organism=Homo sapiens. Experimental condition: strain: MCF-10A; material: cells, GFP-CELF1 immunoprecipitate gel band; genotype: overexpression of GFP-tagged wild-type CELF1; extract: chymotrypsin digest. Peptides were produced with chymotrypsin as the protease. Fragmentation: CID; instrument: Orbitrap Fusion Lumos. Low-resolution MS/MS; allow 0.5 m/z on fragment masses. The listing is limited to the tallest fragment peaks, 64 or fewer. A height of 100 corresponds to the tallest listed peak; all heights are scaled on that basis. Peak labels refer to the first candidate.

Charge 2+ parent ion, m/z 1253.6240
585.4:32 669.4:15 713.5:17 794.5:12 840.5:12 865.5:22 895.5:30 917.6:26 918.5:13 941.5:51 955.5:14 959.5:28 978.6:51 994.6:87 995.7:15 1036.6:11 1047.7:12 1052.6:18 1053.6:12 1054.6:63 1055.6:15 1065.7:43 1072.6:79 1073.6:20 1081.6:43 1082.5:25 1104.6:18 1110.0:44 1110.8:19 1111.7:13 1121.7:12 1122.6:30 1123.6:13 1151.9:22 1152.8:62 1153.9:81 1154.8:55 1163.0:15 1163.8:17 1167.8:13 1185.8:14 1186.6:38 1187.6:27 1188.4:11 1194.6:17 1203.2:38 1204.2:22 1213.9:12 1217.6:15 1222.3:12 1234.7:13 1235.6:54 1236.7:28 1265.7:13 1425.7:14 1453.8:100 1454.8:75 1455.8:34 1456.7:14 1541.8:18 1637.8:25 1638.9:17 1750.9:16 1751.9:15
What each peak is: y6 = 794.5 | y7 +T = 895.5 | y8 +V = 994.6 | y9 +S = 1081.6 | y10 +L = 1194.6 | y11 +A = 1265.7 | y14 +NEE = 1637.8 | y15 +I = 1750.9 | y21^2+ = 1167.8 | y22^2+ +A = 1203.2 | b14 = 1425.7 | a10 = 955.5 | y8 isotope = 995.7 | y9 isotope = 1082.5 | y14 isotope = 1638.9 | y15 isotope = 1751.9
Call: TALAQDGVINEEALSVTELDRVY - fairly confident, 90%
Formula: C108H176N28O40 | Theoretical neutral mass: 2505.2599 Da | Mass error: -10.5 ppm | Intensity explained: 22% | Backbone bonds with an ion: 10 of 22 | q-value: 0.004 | Protein match: Programmed cell death 6-interacting protein (PDCD6IP, Q8WUM4) | Species: Homo sapiens | Stretches of unproven order: L3-V8, N10-E12, E18-Y23